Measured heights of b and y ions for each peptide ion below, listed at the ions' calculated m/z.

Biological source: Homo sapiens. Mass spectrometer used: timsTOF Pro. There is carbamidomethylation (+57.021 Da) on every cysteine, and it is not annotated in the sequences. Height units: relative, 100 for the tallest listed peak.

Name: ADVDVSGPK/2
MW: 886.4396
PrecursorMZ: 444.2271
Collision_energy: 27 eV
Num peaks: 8
244.166 22 y2
301.187 25 y3
388.219 42 y4
401.167 17 b4
487.287 33 y5
602.314 89 y6
701.383 100 y7
816.410 25 y8

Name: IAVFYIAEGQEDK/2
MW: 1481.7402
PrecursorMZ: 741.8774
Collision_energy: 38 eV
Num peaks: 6
576.262 51 y5
705.305 29 y6
776.342 68 y7
889.426 59 y8
1052.490 100 y9
1369.663 37 y12

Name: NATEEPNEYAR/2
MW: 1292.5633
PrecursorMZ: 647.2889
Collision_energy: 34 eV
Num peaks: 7
416.178 88 b4
652.305 73 y5
749.358 59 y6
878.400 100 y7
1007.443 72 y8
1108.491 48 y9
1119.459 54 b10